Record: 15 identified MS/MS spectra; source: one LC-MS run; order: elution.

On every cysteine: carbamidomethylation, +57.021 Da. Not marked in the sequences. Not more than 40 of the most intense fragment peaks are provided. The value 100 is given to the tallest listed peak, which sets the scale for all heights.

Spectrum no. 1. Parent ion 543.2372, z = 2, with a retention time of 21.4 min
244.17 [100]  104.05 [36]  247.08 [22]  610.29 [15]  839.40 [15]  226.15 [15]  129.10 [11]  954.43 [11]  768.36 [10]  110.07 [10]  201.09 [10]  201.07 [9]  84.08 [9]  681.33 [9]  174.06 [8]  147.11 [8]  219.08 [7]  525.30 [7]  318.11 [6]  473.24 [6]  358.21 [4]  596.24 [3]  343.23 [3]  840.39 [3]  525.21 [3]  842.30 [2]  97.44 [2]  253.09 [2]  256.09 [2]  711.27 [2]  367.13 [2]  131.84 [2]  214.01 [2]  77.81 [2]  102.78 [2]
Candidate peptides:
#1 MDASAHDNPK (confidence 0.99)
Fragment annotation: [(147.11, "y1+"), (244.17, "y2+"), (358.21, "y3+"), (473.24, "y4+"), (610.29, "y5+"), (681.33, "y6+"), (768.36, "y7+"), (839.40, "y8+"), (954.43, "y9+"), (247.08, "b2+"), (318.11, "b3+"), (842.30, "b8+"), (129.10, "y1-H2O+"), (226.15, "y2-H2O+"), (219.08, "a2+"), (253.09, "int(HD)"), (367.13, "int(HDN)"), (84.08, "immonium K-NH3"), (104.05, "immonium M"), (110.07, "immonium H")]

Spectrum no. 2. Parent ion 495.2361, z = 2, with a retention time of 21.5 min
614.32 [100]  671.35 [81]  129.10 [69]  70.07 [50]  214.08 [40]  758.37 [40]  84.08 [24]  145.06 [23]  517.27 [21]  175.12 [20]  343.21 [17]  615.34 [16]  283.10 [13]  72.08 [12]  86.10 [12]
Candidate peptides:
#1 GSSSGPSSPAR (confidence 0.99)
Fragment annotation: [(175.12, "y1+"), (343.21, "y3+"), (517.27, "y5+"), (614.32, "y6+"), (671.35, "y7+"), (758.37, "y8+"), (145.06, "b2+"), (214.08, "b3-H2O+"), (70.07, "immonium P")]

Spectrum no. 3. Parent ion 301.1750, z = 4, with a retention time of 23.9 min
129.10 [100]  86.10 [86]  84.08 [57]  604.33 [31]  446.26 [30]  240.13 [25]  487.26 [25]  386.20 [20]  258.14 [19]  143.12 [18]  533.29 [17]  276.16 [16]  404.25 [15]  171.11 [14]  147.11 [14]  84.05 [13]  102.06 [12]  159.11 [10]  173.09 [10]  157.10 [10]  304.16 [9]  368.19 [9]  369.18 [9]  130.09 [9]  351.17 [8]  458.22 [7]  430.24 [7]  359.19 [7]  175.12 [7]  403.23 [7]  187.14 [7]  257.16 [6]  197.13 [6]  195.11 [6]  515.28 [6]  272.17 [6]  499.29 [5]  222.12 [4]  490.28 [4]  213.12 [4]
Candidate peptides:
#1 KQEIVAEKEK (confidence 0.99)
Fragment annotation: [(147.11, "y1+"), (276.16, "y2+"), (404.25, "y3+"), (533.29, "y4+"), (604.33, "y5+"), (257.16, "b2+"), (386.20, "b3+"), (499.29, "b4+"), (129.10, "y1-H2O+"), (130.09, "y1-NH3+"), (258.14, "y2-H2O+"), (515.28, "y4-H2O+"), (240.13, "b2-NH3+"), (368.19, "b3-H2O+"), (369.18, "b3-NH3+"), (143.12, "int(VA-CO)"), (171.11, "int(VA)"), (458.22, "int(AEKE)"), (84.05, "immonium E-H2O"), (84.08, "immonium K-NH3"), (86.10, "immonium L/I"), (102.06, "immonium E")]

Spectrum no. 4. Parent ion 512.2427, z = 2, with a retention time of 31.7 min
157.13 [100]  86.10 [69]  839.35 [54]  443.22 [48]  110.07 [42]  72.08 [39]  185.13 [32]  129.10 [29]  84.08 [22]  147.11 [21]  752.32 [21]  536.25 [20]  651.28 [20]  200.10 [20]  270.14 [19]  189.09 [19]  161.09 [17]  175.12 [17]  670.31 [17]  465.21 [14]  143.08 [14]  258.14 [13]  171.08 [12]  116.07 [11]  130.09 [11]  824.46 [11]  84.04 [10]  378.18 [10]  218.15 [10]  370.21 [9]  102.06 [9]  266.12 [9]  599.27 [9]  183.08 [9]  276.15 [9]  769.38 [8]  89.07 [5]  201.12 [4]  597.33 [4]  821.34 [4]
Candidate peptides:
#1 ALSTDASCAK (confidence 0.99)
Fragment annotation: [(147.11, "y1+"), (218.15, "y2+"), (378.18, "y3+"), (465.21, "y4+"), (536.25, "y5+"), (651.28, "y6+"), (752.32, "y7+"), (839.35, "y8+"), (185.13, "b2+"), (129.10, "y1-H2O+"), (130.09, "y1-NH3+"), (201.12, "y2-NH3+"), (821.34, "y8-H2O+"), (157.13, "a2+"), (161.09, "int(ST-CO)"), (171.08, "int(ST-H2O)"), (189.09, "int(ST)"), (84.08, "immonium K-NH3"), (86.10, "immonium L/I")]

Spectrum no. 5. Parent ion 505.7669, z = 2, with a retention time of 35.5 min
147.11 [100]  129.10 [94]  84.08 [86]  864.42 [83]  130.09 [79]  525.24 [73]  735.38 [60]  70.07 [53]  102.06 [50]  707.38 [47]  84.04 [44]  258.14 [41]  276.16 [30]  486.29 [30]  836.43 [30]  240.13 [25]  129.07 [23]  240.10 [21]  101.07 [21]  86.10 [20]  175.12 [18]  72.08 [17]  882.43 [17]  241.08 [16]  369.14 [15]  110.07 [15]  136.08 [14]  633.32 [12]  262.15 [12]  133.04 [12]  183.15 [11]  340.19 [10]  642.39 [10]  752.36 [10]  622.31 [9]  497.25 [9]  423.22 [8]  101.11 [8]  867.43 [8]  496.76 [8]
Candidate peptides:
#1 (pyro)-QEQRPLEK (confidence 0.99)
Fragment annotation: [(147.11, "y1+"), (276.16, "y2+"), (486.29, "y4+"), (642.39, "y5+"), (241.08, "b2+"), (369.14, "b3+"), (525.24, "b4+"), (735.38, "b6+"), (864.42, "b7+"), (129.10, "y1-H2O+"), (130.09, "y1-NH3+"), (258.14, "y2-H2O+"), (84.04, "a1+"), (707.38, "a6+"), (836.43, "a7+"), (496.76, "parent-H2O++"), (497.25, "parent-NH3++"), (340.19, "int(PLE)"), (70.07, "immonium P"), (84.08, "immonium K-NH3"), (86.10, "immonium L/I"), (101.07, "immonium Q"), (101.11, "immonium K"), (102.06, "immonium E")]

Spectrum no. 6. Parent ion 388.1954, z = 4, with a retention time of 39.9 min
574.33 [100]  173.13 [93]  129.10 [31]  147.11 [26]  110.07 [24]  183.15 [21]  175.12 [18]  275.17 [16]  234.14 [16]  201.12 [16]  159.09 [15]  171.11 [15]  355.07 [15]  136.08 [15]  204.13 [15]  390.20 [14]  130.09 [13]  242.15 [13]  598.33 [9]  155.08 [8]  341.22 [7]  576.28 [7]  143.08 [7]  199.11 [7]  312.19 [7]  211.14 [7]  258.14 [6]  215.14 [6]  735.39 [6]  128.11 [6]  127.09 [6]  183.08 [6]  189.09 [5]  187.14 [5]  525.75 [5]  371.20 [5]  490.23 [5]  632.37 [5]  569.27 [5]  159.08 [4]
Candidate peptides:
#1 TPLTSADEHNIHSK (confidence 0.99)
Fragment annotation: [(147.11, "y1+"), (234.14, "y2+"), (371.20, "y3+"), (598.33, "y5+"), (735.39, "y6+"), (490.23, "y8++"), (525.75, "y9++"), (569.27, "y10++"), (199.11, "b2+"), (312.19, "b3+"), (129.10, "y1-H2O+"), (130.09, "y1-NH3+"), (171.11, "a2+"), (110.07, "immonium H")]

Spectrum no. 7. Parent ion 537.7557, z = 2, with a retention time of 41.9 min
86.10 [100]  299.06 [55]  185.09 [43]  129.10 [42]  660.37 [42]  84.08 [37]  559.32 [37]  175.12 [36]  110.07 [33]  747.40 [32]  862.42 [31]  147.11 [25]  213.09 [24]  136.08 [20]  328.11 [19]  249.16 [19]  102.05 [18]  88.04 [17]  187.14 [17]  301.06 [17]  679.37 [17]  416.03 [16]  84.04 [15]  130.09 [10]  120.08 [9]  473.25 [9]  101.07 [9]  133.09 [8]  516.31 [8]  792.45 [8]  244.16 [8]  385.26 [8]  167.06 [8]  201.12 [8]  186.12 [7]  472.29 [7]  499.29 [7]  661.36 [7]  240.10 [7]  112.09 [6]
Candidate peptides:
#1 DPDSTSSPIR (confidence 0.99)
Fragment annotation: [(175.12, "y1+"), (385.26, "y3+"), (472.29, "y4+"), (559.32, "y5+"), (660.37, "y6+"), (747.40, "y7+"), (862.42, "y8+"), (213.09, "b2+"), (328.11, "b3+"), (88.04, "a1+"), (185.09, "a2+"), (86.10, "immonium L/I"), (112.09, "immonium R-NH3")]

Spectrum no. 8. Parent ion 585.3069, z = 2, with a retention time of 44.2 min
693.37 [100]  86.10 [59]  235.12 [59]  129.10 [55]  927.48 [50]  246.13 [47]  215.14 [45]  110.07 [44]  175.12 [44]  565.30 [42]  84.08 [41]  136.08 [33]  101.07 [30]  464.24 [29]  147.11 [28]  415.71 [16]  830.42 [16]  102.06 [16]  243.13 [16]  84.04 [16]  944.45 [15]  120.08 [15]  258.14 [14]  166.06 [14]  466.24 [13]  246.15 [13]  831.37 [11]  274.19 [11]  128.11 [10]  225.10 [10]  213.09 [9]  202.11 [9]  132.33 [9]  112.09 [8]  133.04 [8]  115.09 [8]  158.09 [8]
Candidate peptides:
#1 LEPHQVYGAR (confidence 0.99)
Fragment annotation: [(175.12, "y1+"), (246.15, "y2+"), (466.24, "y4+"), (565.30, "y5+"), (693.37, "y6+"), (830.42, "y7+"), (415.71, "y7++"), (927.48, "y8+"), (464.24, "y8++"), (243.13, "b2+"), (158.09, "y1-NH3+"), (215.14, "a2+"), (235.12, "int(PH)"), (84.04, "immonium E-H2O"), (86.10, "immonium L/I"), (101.07, "immonium Q"), (102.06, "immonium E"), (110.07, "immonium H"), (112.09, "immonium R-NH3"), (136.08, "immonium Y")]

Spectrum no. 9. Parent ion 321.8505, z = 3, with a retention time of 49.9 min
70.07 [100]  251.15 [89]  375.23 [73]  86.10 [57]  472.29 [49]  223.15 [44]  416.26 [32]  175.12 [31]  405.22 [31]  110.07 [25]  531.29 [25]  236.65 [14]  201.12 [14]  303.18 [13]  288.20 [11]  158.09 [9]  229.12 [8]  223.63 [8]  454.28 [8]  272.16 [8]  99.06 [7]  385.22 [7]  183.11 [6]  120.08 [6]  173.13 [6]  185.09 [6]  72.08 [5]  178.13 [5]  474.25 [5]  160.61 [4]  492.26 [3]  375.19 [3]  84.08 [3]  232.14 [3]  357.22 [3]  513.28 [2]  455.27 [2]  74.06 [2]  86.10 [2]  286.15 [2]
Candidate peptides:
#1 HLPGSPSIR (confidence 0.99)
Fragment annotation: [(175.12, "y1+"), (288.20, "y2+"), (375.23, "y3+"), (472.29, "y4+"), (236.65, "y4++"), (251.15, "b2+"), (405.22, "b4+"), (492.26, "b5+"), (158.09, "y1-NH3+"), (357.22, "y3-H2O+"), (454.28, "y4-H2O+"), (474.25, "b5-H2O+"), (286.15, "b6-H2O++"), (223.15, "a2+"), (173.13, "int(SI-CO)"), (183.11, "int(SI-H2O)"), (185.09, "int(SP)"), (201.12, "int(SI)"), (70.07, "immonium P"), (86.10, "immonium L/I"), (110.07, "immonium H")]

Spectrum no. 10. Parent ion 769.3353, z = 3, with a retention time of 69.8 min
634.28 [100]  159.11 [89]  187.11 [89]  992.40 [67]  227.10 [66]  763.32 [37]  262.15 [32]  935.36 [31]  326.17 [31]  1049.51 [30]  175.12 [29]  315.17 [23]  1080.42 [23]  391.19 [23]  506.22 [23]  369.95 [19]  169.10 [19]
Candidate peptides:
#1 SVQPEVELSGGSGSGGDEGADESR (confidence 0.90)
Fragment annotation: [(175.12, "y1+"), (262.15, "y2+"), (391.19, "y3+"), (506.22, "y4+"), (634.28, "y6+"), (763.32, "y7+"), (935.36, "y9+"), (992.40, "y10+"), (187.11, "b2+"), (315.17, "b3+"), (169.10, "b2-H2O+"), (159.11, "a2+"), (227.10, "int(PE)"), (326.17, "int(PEV)")]

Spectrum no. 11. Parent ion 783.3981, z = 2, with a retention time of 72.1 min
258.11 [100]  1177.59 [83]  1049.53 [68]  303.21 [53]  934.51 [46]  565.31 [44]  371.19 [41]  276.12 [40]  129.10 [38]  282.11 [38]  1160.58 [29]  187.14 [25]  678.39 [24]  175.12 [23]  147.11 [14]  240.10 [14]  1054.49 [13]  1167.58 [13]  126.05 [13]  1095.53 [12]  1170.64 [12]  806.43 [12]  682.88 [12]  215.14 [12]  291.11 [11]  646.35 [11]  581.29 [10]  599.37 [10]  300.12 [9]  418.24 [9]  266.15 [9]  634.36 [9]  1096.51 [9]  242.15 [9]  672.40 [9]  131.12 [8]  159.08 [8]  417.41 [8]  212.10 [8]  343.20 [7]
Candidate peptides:
#1 SSTIQDQQLFDRK (confidence 0.99)
Fragment annotation: [(147.11, "y1+"), (303.21, "y2+"), (418.24, "y3+"), (565.31, "y4+"), (678.39, "y5+"), (934.51, "y7+"), (1049.53, "y8+"), (1177.59, "y9+"), (276.12, "b3+"), (129.10, "y1-H2O+"), (1160.58, "y9-NH3+"), (258.11, "b3-H2O+"), (371.19, "b4-H2O+"), (187.14, "int(TI-CO)"), (215.14, "int(TI)"), (242.15, "int(IQ)"), (343.20, "int(TIQ)")]

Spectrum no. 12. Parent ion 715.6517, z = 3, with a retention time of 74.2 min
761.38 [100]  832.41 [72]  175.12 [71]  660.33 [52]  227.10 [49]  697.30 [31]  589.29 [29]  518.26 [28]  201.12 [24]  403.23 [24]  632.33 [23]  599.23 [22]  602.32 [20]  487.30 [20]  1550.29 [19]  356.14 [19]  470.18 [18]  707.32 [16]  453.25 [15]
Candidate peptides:
#1 QMEGTPAPEENEATAADIDR (confidence 0.90)
Fragment annotation: [(175.12, "y1+"), (403.23, "y3+"), (518.26, "y4+"), (589.29, "y5+"), (660.33, "y6+"), (761.38, "y7+"), (832.41, "y8+"), (697.30, "b7-H2O+"), (227.10, "int(PE)"), (356.14, "int(PEE)"), (470.18, "int(PEEN)"), (599.23, "int(PEENE)")]

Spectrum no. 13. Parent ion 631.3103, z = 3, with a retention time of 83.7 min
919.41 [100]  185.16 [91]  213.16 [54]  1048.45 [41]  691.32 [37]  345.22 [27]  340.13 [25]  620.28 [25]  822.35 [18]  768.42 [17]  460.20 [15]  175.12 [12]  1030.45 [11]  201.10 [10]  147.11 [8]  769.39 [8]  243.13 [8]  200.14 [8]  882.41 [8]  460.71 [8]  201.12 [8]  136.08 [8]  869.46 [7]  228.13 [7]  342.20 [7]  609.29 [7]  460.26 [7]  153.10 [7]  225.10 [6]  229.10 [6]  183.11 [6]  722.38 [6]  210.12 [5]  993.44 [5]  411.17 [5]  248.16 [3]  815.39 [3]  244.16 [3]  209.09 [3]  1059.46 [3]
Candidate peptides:
#1 KRPEEELQCLEMTTK (confidence 0.90)
Fragment annotation: [(147.11, "y1+"), (248.16, "y2+"), (609.29, "y5+"), (722.38, "y6+"), (882.41, "y7+"), (691.32, "y11++"), (769.39, "b6+"), (993.44, "y8-NH3+")]

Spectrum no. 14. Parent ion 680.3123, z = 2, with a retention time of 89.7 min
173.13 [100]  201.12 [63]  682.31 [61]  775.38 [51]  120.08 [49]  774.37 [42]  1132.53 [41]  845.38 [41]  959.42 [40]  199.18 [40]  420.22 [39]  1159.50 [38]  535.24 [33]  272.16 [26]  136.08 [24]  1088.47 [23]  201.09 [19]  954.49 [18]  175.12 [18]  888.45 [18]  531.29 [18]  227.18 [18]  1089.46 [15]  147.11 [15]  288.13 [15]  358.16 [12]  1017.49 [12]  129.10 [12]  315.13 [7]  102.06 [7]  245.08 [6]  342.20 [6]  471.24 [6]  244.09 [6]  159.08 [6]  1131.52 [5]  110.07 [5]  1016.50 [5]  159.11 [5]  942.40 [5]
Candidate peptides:
#1 SLAENYFDSTGR (confidence 0.99)
Fragment annotation: [(175.12, "y1+"), (420.22, "y4+"), (535.24, "y5+"), (682.31, "y6+"), (845.38, "y7+"), (959.42, "y8+"), (1088.47, "y9+"), (1159.50, "y10+"), (201.12, "b2+"), (272.16, "b3+"), (942.40, "y8-NH3+"), (173.13, "a2+"), (159.08, "int(TG)"), (201.09, "int(AE)"), (244.09, "int(EN)"), (315.13, "int(AEN)"), (102.06, "immonium E"), (120.08, "immonium F"), (136.08, "immonium Y")]

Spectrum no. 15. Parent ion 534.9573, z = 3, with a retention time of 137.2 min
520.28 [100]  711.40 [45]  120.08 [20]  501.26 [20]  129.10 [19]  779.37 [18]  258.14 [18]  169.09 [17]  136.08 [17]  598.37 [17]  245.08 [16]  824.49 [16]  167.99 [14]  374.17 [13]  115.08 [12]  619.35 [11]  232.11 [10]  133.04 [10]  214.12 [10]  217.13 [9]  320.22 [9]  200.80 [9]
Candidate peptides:
#1 SGDKIPLLCVPFEK (confidence 0.90)
Fragment annotation: [(520.28, "y4+"), (619.35, "y5+"), (779.37, "y6+"), (501.26, "b5+"), (711.40, "b7+"), (824.49, "b8+"), (129.10, "y1-H2O+"), (258.14, "y2-H2O+"), (374.17, "int(PFE)"), (120.08, "immonium F"), (133.04, "immonium C(cam)")]

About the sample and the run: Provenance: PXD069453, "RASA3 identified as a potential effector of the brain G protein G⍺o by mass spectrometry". Taxon: Mus musculus. The sample: material: whole brain lysate immunoprecipitate; treatment: control IgG IP; extract: gel plug in-gel tryptic digest. Digestion protease: trypsin. Tandem mass spectra were obtained on Q Exactive Plus.